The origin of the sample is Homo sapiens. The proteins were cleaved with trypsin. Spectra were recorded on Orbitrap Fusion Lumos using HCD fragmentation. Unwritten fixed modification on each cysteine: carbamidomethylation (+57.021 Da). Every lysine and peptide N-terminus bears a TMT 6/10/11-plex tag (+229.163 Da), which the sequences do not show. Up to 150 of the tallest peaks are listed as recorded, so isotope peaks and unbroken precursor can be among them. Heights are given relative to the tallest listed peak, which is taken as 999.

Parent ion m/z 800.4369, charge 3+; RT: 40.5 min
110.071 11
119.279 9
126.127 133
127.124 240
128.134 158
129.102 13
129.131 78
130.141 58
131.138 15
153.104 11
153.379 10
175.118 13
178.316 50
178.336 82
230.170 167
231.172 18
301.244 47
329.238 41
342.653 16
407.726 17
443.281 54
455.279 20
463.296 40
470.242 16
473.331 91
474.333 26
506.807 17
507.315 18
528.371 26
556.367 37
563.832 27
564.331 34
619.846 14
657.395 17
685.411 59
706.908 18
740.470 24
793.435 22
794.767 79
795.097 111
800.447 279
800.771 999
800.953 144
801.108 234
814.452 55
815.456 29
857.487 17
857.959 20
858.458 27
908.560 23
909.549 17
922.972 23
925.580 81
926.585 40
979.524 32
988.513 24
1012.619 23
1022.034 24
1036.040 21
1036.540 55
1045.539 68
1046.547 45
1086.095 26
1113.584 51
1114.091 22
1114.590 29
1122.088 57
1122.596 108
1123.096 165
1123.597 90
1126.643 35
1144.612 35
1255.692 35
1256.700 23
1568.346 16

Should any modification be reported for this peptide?
The answer is no.

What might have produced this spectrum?
1) VNLEESSGVENSPAGARPK 0.99

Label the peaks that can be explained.
- tag reporter, 126.127
- tag reporter, 127.124
- tag reporter, 128.134
- tag reporter, 129.131
- tag reporter, 130.141
- tag reporter, 131.138
- cleaved tag, 230.170
- cleaved tag isotope, 231.172
- a1+, 301.244
- b1+, 329.238
- b2+, 443.281
- y7++, 463.296
- y2+, 473.331
- y2+ isotope, 474.333
- y8++, 506.807
- a3+, 528.371
- b3+, 556.367
- y9++, 563.832
- y9++ isotope, 564.331
- y10-NH3++, 619.846
- b4+, 685.411
- y5-NH3+, 740.470
- y14++, 793.435
- p-NH3+++, 794.767
- p-NH3+++ isotope, 795.097
- b5+, 814.452
- b5+ isotope, 815.456
- y15++, 857.959
- y15++ isotope, 858.458
- y7-NH3+, 908.560
- y7+, 925.580
- y7+ isotope, 926.585
- b7+, 988.513
- y8+, 1012.619
- y18++, 1036.040
- b8+, 1045.539
- b8+ isotope, 1046.547
- y9+, 1126.643
- b9+, 1144.612
- y10+, 1255.692
- y10+ isotope, 1256.700